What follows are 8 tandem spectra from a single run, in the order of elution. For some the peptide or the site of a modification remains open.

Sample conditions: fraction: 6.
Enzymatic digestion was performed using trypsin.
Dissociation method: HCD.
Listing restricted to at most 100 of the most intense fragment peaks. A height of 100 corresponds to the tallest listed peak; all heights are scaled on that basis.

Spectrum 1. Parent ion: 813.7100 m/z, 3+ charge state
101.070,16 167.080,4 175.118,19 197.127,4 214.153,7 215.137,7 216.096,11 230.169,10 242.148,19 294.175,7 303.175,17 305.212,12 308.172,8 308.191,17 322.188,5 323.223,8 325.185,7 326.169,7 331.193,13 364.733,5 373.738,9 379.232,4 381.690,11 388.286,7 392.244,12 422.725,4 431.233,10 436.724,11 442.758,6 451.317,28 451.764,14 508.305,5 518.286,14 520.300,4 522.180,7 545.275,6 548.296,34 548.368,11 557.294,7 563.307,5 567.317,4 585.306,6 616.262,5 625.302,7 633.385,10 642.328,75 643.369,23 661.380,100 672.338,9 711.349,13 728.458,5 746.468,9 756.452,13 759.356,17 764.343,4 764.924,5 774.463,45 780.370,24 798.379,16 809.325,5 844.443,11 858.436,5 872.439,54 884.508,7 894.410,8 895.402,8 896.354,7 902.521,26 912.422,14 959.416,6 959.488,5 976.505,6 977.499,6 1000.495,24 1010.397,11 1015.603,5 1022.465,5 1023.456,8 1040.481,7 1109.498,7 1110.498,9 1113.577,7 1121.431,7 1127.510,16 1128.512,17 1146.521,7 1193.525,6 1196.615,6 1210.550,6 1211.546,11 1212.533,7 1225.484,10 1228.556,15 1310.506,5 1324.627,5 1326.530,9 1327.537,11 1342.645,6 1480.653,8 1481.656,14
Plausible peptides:
1) (+304.21)-SSS(+79.97)LIQLTSQNSS(+79.97)PNQQR [low]
2) (+304.21)-SS(+79.97)SLIQLTSQNSS(+79.97)PNQQR [low]
Assigned peaks for the leading candidate: imm(Q) = 101.070 | y1 = 175.118 | int. LT-H2O = 197.127 | int. IQ-CO = 214.153 | int. LT = 215.137 | int. SQ = 216.096 | int. IQ = 242.148 | y2 = 303.175 | tag ion = 305.212 | b1 = 392.244 | y3 = 431.233 | y4 = 545.275 | b3-H3PO4 = 548.296 | y5-NH3 = 625.302 | y5 = 642.328 | b4-H3PO4 = 661.380 | y6-H3PO4 = 711.349 | b4 = 759.356 | b5-H3PO4 = 774.463 | y7-H3PO4 = 798.379 | y6 = 809.325 | a5 = 844.443 | b5 = 872.439 | y7 = 896.354 | b6-H3PO4 = 902.521 | y8-H3PO4 = 912.422 | b6 = 1000.495 | y8 = 1010.397 | b7-H3PO4 = 1015.603 | y9-H3PO4 = 1040.481 | b7 = 1113.577 | y9-NH3 = 1121.431 | y10-H3PO4 = 1127.510 | y10-H3PO4+i = 1128.512 | b8-H2O = 1196.615 | y10 = 1225.484 | y11-H3PO4 = 1228.556 | y11 = 1326.530 | y11+i = 1327.537

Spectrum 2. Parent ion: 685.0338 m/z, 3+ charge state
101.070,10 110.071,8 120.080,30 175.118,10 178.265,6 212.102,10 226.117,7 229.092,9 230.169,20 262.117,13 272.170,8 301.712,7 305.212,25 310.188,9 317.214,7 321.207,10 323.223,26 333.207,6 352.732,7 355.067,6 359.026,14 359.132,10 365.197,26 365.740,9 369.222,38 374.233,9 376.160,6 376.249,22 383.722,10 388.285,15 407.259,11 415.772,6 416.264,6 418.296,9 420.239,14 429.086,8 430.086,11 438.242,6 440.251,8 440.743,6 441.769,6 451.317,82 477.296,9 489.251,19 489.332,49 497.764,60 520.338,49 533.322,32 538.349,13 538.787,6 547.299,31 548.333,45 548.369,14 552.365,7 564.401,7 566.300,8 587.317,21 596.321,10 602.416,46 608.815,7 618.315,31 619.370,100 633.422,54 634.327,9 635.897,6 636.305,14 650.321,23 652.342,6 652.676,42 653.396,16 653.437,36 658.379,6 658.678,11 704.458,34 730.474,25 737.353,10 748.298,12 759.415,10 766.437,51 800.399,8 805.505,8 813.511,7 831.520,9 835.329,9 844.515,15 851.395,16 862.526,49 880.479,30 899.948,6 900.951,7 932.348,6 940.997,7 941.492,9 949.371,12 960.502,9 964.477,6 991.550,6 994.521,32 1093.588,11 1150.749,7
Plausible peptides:
1) (+304.21)-ATAAFNNVGTAIS(+79.97)K(+304.21) [very high]
Error: -5.2 ppm
Assigned peaks: imm(F) = 120.080 | tag ion = 305.212 | y3-H3PO4(2+) = 317.214 | y4-H3PO4(2+) = 352.732 | int. FNN = 376.160 | b1 = 376.249 | y1 = 451.317 | b2 = 477.296 | a3 = 520.338 | b3 = 548.333 | y2 = 618.315 | b4 = 619.370 | y3-H3PO4 = 633.422 | y4-H3PO4 = 704.458 | b5 = 766.437 | y5-H3PO4 = 805.505 | y6-H3PO4 = 862.526 | b6 = 880.479 | y6 = 960.502 | b7 = 994.521 | b8 = 1093.588

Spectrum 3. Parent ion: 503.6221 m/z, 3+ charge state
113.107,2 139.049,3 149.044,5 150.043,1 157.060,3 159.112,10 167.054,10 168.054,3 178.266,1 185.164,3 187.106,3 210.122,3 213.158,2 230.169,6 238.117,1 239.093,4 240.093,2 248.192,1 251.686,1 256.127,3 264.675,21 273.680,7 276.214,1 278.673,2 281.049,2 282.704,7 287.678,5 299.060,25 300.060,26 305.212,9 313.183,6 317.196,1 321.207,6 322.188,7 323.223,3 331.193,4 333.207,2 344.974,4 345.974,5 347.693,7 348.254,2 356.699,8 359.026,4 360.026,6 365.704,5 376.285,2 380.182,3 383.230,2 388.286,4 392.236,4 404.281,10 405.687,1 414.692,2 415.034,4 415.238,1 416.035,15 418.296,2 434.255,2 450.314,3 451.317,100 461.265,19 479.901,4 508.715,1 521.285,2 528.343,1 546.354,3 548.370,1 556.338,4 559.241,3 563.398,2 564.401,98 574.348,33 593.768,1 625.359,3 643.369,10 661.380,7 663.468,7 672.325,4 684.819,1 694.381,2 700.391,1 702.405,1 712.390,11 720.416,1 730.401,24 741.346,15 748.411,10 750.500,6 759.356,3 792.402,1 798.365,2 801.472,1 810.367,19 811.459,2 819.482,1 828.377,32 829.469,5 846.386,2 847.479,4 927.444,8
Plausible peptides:
1) (+304.21)-SS(+79.97)ISSVLK(+304.21) [high]
2) (+304.21)-S(+79.97)SISSVLK(+304.21) [very low]
Error: -4.2 ppm
Assigned peaks for the leading candidate: int. SV-CO = 159.112 | int. VL-CO = 185.164 | int. SV = 187.106 | int. VL = 213.158 | y2(2+) = 282.704 | tag ion = 305.212 | y1 = 451.317 | b2-H3PO4 = 461.265 | b2 = 559.241 | y2 = 564.401 | b3-H3PO4 = 574.348 | b4-H3PO4 = 661.380 | y3 = 663.468 | b3 = 672.325 | b4-H2O = 741.346 | b5-H3PO4 = 748.411 | y4 = 750.500 | b4 = 759.356 | b5-H2O = 828.377 | b5 = 846.386 | b6-H3PO4 = 847.479 | b6-H2O = 927.444

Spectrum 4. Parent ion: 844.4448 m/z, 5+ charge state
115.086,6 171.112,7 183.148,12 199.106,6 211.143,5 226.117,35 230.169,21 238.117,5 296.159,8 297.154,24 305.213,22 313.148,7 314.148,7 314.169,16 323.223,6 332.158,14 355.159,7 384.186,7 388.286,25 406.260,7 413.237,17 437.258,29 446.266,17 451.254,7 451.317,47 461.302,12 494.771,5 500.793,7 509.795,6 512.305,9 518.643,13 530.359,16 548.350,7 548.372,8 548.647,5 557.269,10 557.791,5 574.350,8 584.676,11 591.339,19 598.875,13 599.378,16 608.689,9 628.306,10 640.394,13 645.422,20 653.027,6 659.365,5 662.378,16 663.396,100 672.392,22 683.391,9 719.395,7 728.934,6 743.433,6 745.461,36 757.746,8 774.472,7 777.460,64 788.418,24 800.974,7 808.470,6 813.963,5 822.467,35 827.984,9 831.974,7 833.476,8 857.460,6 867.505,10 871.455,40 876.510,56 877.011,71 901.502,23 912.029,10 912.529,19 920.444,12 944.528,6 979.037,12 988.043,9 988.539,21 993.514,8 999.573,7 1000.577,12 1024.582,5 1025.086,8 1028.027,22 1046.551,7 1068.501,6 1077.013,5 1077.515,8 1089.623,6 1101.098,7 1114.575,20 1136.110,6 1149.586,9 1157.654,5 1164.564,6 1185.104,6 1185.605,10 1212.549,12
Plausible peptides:
1) (+304.21)-TGQAGS(+79.97)LSGS(+79.97)PK(+304.21)PFSPQAPTPIM(+15.99)TK(+304.21)PDK(+304.21) [high]
Error: -2.7 ppm
Assigned peaks: int. PT-CO = 171.112 | int. PI-CO = 183.148 | int. PT = 199.106 | int. PI = 211.143 | int. PQ = 226.117 | int. PTP = 296.159 | int. PQA = 297.154 | tag ion = 305.213 | int. SPQ = 313.148 | int. PFS-H2O = 314.148 | int. PFS = 332.158 | int. SPQA = 384.186 | b1 = 406.260 | y1 = 451.317 | y8(3+) = 518.643 | int. PK(+304.21) = 530.359 | y4(2+) = 548.350 | int. PFSPQ = 557.269 | y10(3+) = 584.676 | b3 = 591.339 | y5(2+) = 598.875 | y5(2+)+i = 599.378 | int. PFSPQA = 628.306 | y6-CH4SO(2+) = 640.394 | b4 = 662.378 | y3 = 663.396 | y6(2+) = 672.392 | y13(3+) = 683.391 | b5 = 719.395 | y7(2+) = 728.934 | y8-CH4SO(2+) = 745.461 | y8(2+) = 777.460 | b6-H3PO4 = 788.418 | y9(2+) = 827.984 | y10-H2O(2+) = 867.505 | b12-H3PO4(2+) = 871.455 | y10(2+) = 876.510 | y10(2+)+i = 877.011 | b7-H3PO4 = 901.502 | y11(2+) = 912.029 | y11(2+)+i = 912.529 | b12(2+) = 920.444 | b8-H3PO4 = 988.539 | b14-H3PO4(2+) = 993.514 | y13(2+) = 1024.582 | y13(2+)+i = 1025.086 | b8-H2O = 1068.501 | b15-H2O(2+) = 1077.013 | b15-NH3(2+) = 1077.515 | b17-H3PO4(2+) = 1149.586 | b18-H3PO4(2+) = 1185.104 | b18-H3PO4(2+)+i = 1185.605 | b10-H3PO4 = 1212.549

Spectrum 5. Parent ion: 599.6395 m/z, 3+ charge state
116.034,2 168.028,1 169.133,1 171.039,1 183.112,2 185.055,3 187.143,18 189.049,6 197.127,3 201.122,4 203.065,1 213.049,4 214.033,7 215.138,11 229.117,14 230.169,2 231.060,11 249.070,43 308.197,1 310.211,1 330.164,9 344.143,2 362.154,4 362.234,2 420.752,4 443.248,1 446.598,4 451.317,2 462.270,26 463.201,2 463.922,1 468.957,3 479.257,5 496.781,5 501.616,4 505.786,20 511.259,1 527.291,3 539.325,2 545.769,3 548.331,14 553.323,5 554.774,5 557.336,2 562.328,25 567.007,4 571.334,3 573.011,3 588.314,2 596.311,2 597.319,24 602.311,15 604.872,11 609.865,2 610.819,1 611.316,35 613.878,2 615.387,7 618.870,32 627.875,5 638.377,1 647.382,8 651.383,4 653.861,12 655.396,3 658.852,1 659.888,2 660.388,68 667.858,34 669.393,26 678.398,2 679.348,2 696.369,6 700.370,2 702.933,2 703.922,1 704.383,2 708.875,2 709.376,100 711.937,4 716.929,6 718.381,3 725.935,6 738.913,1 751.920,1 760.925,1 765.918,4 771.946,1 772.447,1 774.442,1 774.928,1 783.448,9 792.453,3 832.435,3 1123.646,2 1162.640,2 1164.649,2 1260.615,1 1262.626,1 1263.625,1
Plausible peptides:
1) (+304.21)-GPRPQT(+79.97)SLLTLDD [very high]
Error: -4.2 ppm
Assigned peaks: y1-H2O = 116.034 | int. SL-H2O = 183.112 | int. LT-CO = 187.143 | int. LT-H2O = 197.127 | int. SL = 201.122 | int. LT = 215.138 | int. LD = 229.117 | y2-H2O = 231.060 | y2 = 249.070 | b3(2+) = 308.197 | int. TLD = 330.164 | y3-H2O = 344.143 | y3 = 362.154 | b1 = 362.234 | b5(2+) = 420.752 | int. LTLD = 443.248 | b6-H3PO4(2+) = 462.270 | y4 = 463.201 | b7-H3PO4(2+) = 505.786 | b6(2+) = 511.259 | b7-H2O(2+) = 545.769 | b7(2+) = 554.774 | b8-H3PO4(2+) = 562.328 | b8-H2O(2+) = 602.311 | b8(2+) = 611.316 | b3 = 615.387 | b9-H3PO4(2+) = 618.870 | b9-H2O(2+) = 658.852 | b9(2+) = 667.858 | b10-H3PO4(2+) = 669.393 | b10-H2O(2+) = 709.376 | b10(2+) = 718.381 | b11-H3PO4(2+) = 725.935 | b11-H2O(2+) = 765.918 | b11(2+) = 774.928 | b12-H3PO4(2+) = 783.448 | b12(2+) = 832.435 | b8-H3PO4 = 1123.646

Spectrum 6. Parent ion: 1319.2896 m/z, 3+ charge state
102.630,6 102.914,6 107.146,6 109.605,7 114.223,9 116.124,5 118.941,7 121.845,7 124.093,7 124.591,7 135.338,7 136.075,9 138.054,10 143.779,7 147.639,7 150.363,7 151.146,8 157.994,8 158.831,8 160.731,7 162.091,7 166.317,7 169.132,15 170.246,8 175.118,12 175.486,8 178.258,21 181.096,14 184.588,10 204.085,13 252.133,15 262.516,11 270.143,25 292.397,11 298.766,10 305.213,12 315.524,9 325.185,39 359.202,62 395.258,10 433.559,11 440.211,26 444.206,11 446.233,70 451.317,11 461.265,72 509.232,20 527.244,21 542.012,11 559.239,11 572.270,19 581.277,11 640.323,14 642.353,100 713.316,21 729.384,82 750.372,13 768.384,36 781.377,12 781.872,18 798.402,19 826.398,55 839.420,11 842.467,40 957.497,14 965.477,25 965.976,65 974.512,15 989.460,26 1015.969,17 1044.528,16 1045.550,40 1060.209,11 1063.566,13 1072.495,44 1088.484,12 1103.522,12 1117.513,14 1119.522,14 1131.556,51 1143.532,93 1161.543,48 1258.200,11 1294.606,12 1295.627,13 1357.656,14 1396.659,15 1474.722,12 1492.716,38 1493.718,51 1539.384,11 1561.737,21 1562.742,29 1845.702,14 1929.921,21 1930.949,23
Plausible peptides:
1) (+304.21)-SS(+79.97)PGLYTAPVQDSLQPTAVS(+79.97)PTYSSDISPVSPSR [high]
2) (+304.21)-S(+79.97)SPGLYTAPVQDSLQPTAVS(+79.97)PTYSSDISPVSPSR [very low]
Error: -0.8 ppm
Assigned peaks for the leading candidate: imm(Y) = 136.075 | y1 = 175.118 | int. TAP-H2O = 252.133 | int. TAP = 270.143 | tag ion = 305.213 | int. PVQ = 325.185 | y3 = 359.202 | int. PVQD = 440.211 | int. QDSL = 444.206 | y4 = 446.233 | b2-H3PO4 = 461.265 | int. PVQDS = 527.244 | b2 = 559.239 | int. PVQDSL = 640.323 | y6 = 642.353 | b4 = 713.316 | y7 = 729.384 | y15-H3PO4(2+) = 781.377 | y15-H3PO4(2+)+i = 781.872 | a5 = 798.402 | b5 = 826.398 | y8 = 842.467 | y9 = 957.497 | y19-H3PO4(2+) = 965.477 | b6 = 989.460 | y10 = 1044.528 | b8-H3PO4 = 1063.566 | b7-H2O = 1072.495 | y11 = 1131.556 | b8-H2O = 1143.532 | b8 = 1161.543 | b10 = 1357.656 | y14 = 1492.716 | y14+i = 1493.718 | y15-H3PO4 = 1561.737 | y15-H3PO4+i = 1562.742

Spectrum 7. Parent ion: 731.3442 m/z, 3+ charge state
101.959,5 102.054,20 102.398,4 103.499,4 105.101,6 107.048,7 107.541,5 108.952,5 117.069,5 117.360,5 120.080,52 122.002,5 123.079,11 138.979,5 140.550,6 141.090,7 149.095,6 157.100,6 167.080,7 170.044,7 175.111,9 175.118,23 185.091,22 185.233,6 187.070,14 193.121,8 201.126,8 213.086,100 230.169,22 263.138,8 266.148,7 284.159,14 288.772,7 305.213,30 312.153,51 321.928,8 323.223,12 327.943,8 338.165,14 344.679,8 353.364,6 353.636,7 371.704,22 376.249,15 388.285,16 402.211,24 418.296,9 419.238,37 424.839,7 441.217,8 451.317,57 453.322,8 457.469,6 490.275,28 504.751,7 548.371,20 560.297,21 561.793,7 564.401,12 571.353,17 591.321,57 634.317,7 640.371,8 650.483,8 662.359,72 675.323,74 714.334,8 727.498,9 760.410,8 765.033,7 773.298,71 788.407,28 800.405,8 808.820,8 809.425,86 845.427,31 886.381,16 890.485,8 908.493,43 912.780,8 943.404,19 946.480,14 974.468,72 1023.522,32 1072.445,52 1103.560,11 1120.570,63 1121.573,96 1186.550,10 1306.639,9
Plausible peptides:
1) (+304.21)-AS(+79.97)DDLGEPDVFATAPFR [very high]
Error: -2.3 ppm
Assigned peaks: imm(E) = 102.054 | imm(F) = 120.080 | y1 = 175.118 | int. PD-CO = 185.091 | int. GE = 187.070 | int. PD = 213.086 | tag ion = 305.213 | int. PDV = 312.153 | b1 = 376.249 | y3-NH3 = 402.211 | y3 = 419.238 | y4 = 490.275 | b3-H3PO4 = 560.297 | y5 = 591.321 | y6 = 662.359 | b4-H3PO4 = 675.323 | b4 = 773.298 | b5-H3PO4 = 788.407 | y7 = 809.425 | b6-H3PO4 = 845.427 | b5 = 886.381 | y8-H2O = 890.485 | y8 = 908.493 | b6 = 943.404 | b7-H3PO4 = 974.468 | y9 = 1023.522 | b7 = 1072.445 | y10 = 1120.570 | b9-H3PO4 = 1186.550 | y12 = 1306.639

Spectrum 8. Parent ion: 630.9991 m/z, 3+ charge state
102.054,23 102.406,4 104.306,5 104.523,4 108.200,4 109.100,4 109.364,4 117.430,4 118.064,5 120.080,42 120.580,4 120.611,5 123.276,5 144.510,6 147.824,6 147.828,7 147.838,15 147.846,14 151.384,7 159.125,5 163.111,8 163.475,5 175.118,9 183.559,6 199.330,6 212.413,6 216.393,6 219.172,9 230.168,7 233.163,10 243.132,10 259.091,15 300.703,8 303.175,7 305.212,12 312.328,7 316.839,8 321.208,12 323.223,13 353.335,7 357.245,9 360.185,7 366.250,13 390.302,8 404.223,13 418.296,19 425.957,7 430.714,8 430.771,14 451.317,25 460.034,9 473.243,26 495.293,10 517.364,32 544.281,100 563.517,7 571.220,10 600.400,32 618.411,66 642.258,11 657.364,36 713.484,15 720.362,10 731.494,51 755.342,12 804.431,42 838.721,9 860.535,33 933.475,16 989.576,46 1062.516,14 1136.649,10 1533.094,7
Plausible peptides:
1) (+304.21)-LVTLEEFLAS(+79.97)TQR [high]
Error: -3.7 ppm
Assigned peaks: imm(E) = 102.054 | imm(F) = 120.080 | y1 = 175.118 | int. LE = 243.132 | int. EE = 259.091 | y2 = 303.175 | tag ion = 305.212 | a1 = 390.302 | y3 = 404.223 | b1 = 418.296 | y4-H3PO4 = 473.243 | b2 = 517.364 | y5-H3PO4 = 544.281 | y4 = 571.220 | b3-H2O = 600.400 | b3 = 618.411 | y5 = 642.258 | y6-H3PO4 = 657.364 | b4-H2O = 713.484 | b4 = 731.494 | y6 = 755.342 | y7-H3PO4 = 804.431 | b5 = 860.535 | y8-H3PO4 = 933.475 | b6 = 989.576 | y9-H3PO4 = 1062.516 | b7 = 1136.649